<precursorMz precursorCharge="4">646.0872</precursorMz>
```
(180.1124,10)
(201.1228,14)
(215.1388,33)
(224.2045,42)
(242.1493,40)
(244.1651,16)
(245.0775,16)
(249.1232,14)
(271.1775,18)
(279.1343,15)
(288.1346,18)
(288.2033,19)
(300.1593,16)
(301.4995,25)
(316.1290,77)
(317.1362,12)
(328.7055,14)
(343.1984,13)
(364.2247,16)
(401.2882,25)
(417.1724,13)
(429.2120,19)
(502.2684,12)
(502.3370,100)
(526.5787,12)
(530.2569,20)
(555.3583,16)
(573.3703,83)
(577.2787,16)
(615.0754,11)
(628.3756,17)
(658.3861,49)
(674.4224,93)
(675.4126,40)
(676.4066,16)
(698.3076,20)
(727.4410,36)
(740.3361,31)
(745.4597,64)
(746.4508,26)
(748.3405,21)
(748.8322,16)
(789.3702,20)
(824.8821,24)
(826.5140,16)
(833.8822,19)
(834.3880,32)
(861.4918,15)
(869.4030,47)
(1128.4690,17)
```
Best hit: AGIEGSNEDKGHEAVTAAVATATILR (prob. 45%); alternatively AGLEGSNEDKGHEAVTAAVATATILR (prob. 45%)
The I/L forms fit the peaks equally well.
Ions assigned for the leading candidate: 201.1228: VT internal | 215.1388: TI internal | 242.1493: b3 | 245.0775: ED internal | 271.1775: y2-NH3 | 288.2033: y2 | 328.7055: y6-H2O^2 | 343.1984: AVTA internal | 364.2247: y7-H2O^2 | 401.2882: y3 | 502.3370: y4 | 555.3583: y5-H2O | 573.3703: y5 | 674.4224: y6 | 698.3076: b14^2 | 727.4410: y7-H2O | 745.4597: y7 | 789.3702: b16-H2O^2 | 824.8821: b17-H2O^2 | 826.5140: y8-H2O | 833.8822: b17^2 | 834.3880: b17^2 13C | 869.4030: b18^2

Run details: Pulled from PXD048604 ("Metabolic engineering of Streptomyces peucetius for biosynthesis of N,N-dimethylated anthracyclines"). organism=Streptomyces peucetius subsp. caesius. Protease for the digest: trypsin. Instrument: Q Exactive HF, HCD.